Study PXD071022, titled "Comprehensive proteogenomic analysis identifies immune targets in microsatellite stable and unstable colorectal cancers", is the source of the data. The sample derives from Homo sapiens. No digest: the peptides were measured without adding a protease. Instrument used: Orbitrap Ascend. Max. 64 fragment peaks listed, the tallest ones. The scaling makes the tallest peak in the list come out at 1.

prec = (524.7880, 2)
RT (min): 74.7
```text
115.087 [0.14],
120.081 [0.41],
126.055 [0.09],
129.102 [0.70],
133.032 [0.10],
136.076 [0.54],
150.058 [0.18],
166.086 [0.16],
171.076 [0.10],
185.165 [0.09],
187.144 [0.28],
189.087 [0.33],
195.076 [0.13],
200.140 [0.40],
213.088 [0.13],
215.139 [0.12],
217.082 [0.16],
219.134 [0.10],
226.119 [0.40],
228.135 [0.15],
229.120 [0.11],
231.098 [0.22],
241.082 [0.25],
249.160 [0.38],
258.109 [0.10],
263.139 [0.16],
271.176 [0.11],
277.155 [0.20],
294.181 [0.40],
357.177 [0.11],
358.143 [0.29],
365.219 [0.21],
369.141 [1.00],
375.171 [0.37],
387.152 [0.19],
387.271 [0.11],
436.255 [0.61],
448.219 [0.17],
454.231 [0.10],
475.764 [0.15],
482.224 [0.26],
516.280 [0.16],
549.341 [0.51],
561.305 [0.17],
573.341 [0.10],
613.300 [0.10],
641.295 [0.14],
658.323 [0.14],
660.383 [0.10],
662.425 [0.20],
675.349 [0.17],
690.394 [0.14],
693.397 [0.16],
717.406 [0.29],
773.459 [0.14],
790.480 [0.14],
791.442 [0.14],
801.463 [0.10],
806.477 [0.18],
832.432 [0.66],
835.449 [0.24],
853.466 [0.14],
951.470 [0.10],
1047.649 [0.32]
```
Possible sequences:
1. EEQLIAAKF (prob. 0.99)
Modifications: none; Calculated monoisotopic mass: 1047.5601 Da; Cleavages seen: 7 of 8; Species: Homo sapiens; Measured neutral mass: 1047.561 Da; Stretches of unproven order: none
Peak labels: 120.081 imm. F; 166.086 y1; 231.098 a2; 241.082 b2-18; 271.176 internal AAK; 277.155 y2-17; 294.181 y2; 365.219 y3; 369.141 b3-18; 387.152 b3; 436.255 y4; 482.224 b4-18; 516.280 precursor-17^2+; 549.341 y5; 662.425 y6; 773.459 y7-17; 790.480 y7